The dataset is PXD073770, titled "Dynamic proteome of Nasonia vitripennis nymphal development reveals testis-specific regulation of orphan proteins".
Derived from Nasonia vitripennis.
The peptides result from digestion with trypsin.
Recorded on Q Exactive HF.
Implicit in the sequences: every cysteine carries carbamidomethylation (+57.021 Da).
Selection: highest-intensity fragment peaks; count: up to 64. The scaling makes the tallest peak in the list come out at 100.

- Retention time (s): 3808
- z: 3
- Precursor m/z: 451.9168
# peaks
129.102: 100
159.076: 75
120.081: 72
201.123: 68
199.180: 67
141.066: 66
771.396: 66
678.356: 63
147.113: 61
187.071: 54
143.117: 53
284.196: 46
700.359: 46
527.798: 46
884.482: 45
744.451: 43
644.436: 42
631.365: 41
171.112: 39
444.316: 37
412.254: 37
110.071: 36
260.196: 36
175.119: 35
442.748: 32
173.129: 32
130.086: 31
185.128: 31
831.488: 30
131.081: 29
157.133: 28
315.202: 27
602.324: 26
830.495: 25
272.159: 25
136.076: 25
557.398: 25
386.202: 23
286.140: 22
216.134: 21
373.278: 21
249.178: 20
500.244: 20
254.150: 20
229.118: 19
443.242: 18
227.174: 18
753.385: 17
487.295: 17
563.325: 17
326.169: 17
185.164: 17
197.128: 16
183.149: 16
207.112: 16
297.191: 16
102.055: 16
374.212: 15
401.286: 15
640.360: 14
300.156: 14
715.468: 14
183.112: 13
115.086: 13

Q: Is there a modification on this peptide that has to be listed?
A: No, none to report.

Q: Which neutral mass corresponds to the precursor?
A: Neutral mass = 3 × (m/z − 1.00728) = 1352.729 Da.

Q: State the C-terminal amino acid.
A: T, that is, threonine.

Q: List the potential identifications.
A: {"ADIGILASIKDHT": "confident, 99%"}

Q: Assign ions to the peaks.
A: 159.076 is a2, 771.396 is y7, 187.071 is b2, 284.196 is int IGI, 700.359 is y6, 527.798 is y10^2, 884.482 is y8, 110.071 is imm(H), 442.748 is y8^2, 272.159 is a3, 386.202 is y7^2, 286.140 is int DIG, 500.244 is y4, 753.385 is y7-H2O, 102.055 is y1-H2O, 300.156 is b3

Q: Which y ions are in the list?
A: y4, y6, y7, y8 and y10.

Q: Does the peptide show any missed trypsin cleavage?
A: The enzyme failed to cut after K10, giving a count of 1.

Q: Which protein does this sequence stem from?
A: Proton channel OtopLc (A0A7M7Q540), residues 461 to 473 (other genes whose proteins hold it: 14).

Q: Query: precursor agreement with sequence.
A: The expected m/z is 451.9173, making the error -1.0 ppm.